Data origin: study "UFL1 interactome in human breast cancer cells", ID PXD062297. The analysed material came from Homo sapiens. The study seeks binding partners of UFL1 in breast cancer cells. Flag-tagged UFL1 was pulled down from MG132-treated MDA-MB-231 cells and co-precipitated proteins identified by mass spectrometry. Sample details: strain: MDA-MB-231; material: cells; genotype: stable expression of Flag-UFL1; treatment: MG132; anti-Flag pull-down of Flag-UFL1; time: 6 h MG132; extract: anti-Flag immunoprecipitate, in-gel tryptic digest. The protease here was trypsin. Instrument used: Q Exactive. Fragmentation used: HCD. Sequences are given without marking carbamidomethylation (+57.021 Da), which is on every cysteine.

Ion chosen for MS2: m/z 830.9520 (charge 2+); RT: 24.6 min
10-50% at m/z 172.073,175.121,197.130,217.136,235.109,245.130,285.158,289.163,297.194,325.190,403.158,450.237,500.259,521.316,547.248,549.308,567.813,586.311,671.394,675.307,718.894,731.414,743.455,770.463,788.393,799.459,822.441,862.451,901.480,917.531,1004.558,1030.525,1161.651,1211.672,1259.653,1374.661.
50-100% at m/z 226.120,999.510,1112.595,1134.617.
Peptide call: [Gln->pyro-Glu]-QLPQVLHMSELLNR, very strong, 99%
Elemental formula: C73H121N21O21S; Theoretical neutral mass: 1659.8767 Da; Precursor error: +7.7 ppm; Explained intensity: 52%; Bonds covered: 9 of 13; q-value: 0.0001; Protein match: Superkiller complex protein 2 (SKIC2, Q15477); Observed mass: 1659.889 Da
Assigned peaks: y_1 at 175.121, a_2 at 197.130, PQ internal at 226.120, y_2 at 289.163, PQV internal at 325.190, b_4 at 450.237, y_8++ at 500.259, b_5 at 549.308, y_12++ at 718.894, y_6 at 731.414, b_7 at 799.459, p-NH3++ at 822.441, y_7 at 862.451, y_8 at 999.510, y_9 at 1112.595, y_10 at 1211.672, b_11 at 1259.653
Apparently also in the isolation window: DFSALESQLQDTQELLQEENR/3 at m/z 831.74, with y_4 at 547.248, y_5 at 675.307, y_6 at 788.393, y_7 at 901.480, y_8 at 1030.525, y_11 at 1374.661